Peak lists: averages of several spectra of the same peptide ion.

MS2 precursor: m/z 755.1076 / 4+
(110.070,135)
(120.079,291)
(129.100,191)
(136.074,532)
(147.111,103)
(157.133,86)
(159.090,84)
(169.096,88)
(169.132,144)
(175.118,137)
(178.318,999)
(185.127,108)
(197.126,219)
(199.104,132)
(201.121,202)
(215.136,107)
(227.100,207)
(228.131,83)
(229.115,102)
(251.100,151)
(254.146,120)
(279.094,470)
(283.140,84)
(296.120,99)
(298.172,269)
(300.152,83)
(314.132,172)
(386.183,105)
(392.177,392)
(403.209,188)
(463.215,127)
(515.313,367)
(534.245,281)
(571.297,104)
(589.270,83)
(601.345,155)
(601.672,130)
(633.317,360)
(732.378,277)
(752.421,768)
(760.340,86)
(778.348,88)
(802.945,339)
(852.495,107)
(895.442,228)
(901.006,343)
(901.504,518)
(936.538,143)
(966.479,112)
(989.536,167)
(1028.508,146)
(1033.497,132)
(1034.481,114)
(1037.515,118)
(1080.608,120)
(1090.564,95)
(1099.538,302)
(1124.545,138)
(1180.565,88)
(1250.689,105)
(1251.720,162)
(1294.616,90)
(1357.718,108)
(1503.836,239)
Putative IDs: {"MMLTDSVSSVQIEDAASQSAAYVVMPMR": "90%"}
Modified residues: none | Monoisotopic mass: 3016.4014 Da | Matched intensity: 22% | Backbone bonds with an ion: 11 of 27 | Species: Escherichia coli | Stretches of unproven order: M1-V7, V10-Q18, P26-M27
What each peak is:
136.074,Imm-Y
175.118,y1
386.183,y3-NH3
403.209,y3
534.245,y4
633.317,y5
732.378,y6
760.340,b7-H2O
778.348,b7
895.442,y7
966.479,y8
1033.497,y19++
1037.515,y9
1124.545,y10

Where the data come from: Sample species: Escherichia coli. Fragmentation type: HCD.